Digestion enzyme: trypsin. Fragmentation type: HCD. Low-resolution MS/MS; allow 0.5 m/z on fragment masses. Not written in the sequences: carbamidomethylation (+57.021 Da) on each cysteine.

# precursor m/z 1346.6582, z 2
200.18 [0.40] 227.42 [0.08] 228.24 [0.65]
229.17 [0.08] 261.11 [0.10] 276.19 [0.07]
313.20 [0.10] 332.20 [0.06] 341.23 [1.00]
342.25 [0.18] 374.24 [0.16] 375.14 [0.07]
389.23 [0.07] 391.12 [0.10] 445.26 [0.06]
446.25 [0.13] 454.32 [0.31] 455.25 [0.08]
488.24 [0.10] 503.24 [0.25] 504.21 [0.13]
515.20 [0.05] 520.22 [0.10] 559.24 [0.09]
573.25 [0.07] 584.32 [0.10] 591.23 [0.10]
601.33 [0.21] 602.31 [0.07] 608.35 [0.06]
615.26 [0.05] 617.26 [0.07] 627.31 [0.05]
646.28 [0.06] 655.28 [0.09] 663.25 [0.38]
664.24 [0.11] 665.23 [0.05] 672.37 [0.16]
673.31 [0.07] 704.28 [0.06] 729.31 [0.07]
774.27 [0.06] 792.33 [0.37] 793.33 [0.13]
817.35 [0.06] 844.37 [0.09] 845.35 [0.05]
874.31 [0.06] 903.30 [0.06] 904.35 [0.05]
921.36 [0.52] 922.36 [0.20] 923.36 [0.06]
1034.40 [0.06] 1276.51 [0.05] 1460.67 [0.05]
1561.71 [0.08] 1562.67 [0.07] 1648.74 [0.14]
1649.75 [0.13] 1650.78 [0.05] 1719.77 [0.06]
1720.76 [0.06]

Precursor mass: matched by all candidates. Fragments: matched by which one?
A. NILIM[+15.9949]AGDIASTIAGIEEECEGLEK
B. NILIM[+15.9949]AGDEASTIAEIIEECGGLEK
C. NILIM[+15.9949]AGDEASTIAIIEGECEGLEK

It's B: NILIM[+15.9949]AGDEASTIAEIIEECGGLEK. Matched b and y ions by option: 10 for A, 20 for B and 16 for C.

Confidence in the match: secure, 99%
Annotation: a(2) = 200.18 | b(2) = 228.24 | y(2) = 276.19 | a(3) = 313.20 | b(3) = 341.23 | y(3) = 389.23 | y(4) = 446.25 | b(4) = 454.32 | b(4) iso1 = 455.25 | y(5) = 503.24 | a(5) = 573.25 | b(5)-NH3 = 584.32 | b(5) = 601.33 | b(5) iso1 = 602.31 | y(6)-NH3 = 646.28 | b(6)-NH3 = 655.28 | y(6) = 663.25 | y(6) iso1 = 664.24 | b(6) = 672.37 | b(6) iso1 = 673.31 | b(7) = 729.31 | y(7)-H2O = 774.27 | y(7) = 792.33 | y(7) iso1 = 793.33 | b(8) = 844.37 | b(8) iso1 = 845.35 | y(8)-H2O = 903.30 | y(8) = 921.36 | y(8) iso1 = 922.36 | y(9) = 1034.40 | y(11) = 1276.51 | y(13) = 1460.67 | y(14) = 1561.71 | y(14) iso1 = 1562.67 | y(15) = 1648.74 | y(15) iso1 = 1649.75 | y(16) = 1719.77 | y(16) iso1 = 1720.76